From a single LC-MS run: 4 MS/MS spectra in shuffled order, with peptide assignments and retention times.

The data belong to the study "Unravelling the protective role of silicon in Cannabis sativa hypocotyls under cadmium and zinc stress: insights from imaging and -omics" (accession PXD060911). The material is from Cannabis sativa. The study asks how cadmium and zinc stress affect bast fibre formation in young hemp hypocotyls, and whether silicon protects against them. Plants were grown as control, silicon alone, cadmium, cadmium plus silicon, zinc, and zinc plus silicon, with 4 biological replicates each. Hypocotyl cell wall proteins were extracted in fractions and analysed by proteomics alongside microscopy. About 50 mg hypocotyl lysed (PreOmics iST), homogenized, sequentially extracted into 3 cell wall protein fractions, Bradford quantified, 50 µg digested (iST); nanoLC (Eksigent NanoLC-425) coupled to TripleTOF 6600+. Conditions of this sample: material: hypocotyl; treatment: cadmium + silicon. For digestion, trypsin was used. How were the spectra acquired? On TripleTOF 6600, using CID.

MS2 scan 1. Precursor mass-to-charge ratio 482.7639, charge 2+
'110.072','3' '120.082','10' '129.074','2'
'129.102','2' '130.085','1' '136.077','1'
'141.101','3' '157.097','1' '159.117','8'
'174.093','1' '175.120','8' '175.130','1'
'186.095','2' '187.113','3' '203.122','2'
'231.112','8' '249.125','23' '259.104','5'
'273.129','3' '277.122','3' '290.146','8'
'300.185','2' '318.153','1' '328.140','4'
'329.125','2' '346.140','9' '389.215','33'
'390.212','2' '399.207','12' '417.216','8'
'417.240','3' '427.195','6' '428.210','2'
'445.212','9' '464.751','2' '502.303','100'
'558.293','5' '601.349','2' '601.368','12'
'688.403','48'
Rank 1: EFSVLVDR
Estimated probability: 0.99
Could also be: n/a
Labelled peaks: imm F at 120.082; y1 at 175.120; a2 at 249.125; b2-H2O at 259.104; b2 at 277.122; y2 at 290.146; b3-H2O at 346.140; y3 at 389.215; b4-H2O at 445.212; y4 at 502.303; b5-H2O at 558.293; y5 at 601.368; y6 at 688.403
RT: 35.6 min

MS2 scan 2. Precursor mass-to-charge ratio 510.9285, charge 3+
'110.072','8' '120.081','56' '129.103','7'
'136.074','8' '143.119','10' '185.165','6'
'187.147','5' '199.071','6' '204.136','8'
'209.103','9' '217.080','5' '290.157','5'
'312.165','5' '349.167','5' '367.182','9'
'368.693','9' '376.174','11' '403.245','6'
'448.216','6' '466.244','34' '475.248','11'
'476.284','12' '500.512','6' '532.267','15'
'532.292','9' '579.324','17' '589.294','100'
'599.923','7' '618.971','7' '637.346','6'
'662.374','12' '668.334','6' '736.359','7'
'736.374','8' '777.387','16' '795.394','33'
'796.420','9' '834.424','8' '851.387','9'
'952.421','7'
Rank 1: AHSAVLTDFGGVGDGK
Estimated probability: 0.99
Could also be: n/a
Labelled peaks: imm H at 110.072; imm F at 120.081; y1-H2O at 129.103; internal-TD-H2O at 199.071; y2 at 204.136; b2 at 209.103; internal-TD at 217.080; b4-H2O at 349.167; b5 at 466.244; y5 at 475.248; y6 at 532.267; b6 at 579.324; y7 at 589.294; b7-H2O at 662.374; y8 at 736.359; b8-H2O at 777.387; b8 at 795.394; y9 at 851.387; y10 at 952.421
RT: 30.0 min

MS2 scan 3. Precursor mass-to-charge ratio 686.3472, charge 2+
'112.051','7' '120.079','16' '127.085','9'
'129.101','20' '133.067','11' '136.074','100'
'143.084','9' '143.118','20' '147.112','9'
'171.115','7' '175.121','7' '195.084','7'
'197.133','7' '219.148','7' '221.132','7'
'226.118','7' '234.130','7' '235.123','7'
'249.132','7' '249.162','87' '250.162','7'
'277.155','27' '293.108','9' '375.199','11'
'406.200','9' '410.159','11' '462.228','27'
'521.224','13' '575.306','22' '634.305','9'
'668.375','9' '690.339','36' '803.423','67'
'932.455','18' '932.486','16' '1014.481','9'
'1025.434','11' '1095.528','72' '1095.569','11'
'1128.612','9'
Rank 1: YLYELDLSNNK
Estimated probability: 0.99
Could also be: n/a
Labelled peaks: y1-H2O at 129.101; imm Y at 136.074; y1 at 147.112; a2 at 249.162; b2 at 277.155; y3 at 375.199; y4 at 462.228; internal-YELD at 521.224; y5 at 575.306; y6 at 690.339; y7 at 803.423; y8 at 932.455; y9 at 1095.528
RT: 42.3 min

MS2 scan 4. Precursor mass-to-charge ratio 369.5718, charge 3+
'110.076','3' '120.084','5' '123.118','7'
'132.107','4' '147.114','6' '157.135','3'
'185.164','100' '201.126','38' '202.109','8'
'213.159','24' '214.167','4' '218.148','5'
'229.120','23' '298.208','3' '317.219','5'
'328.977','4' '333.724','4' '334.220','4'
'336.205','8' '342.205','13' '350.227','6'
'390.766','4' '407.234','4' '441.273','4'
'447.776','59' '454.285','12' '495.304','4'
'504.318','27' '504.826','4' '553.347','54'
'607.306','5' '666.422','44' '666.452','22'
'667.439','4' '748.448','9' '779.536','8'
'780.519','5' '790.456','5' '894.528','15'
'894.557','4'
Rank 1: VIDLIVHVAK
Estimated probability: 0.99
Could also be: n/a
Labelled peaks: y1 at 147.114; a2 at 185.164; y2-NH3 at 201.126; b2 at 213.159; y2 at 218.148; internal-ID at 229.120; y3 at 317.219; y6 2+ at 333.724; internal-VHV at 336.205; internal-IDL at 342.205; b4 at 441.273; y8 2+ at 447.776; y4 at 454.285; y9-H2O 2+ at 495.304; y9 2+ at 504.318; y5 at 553.347; y6 at 666.422; y8 at 894.528
RT: 33.1 min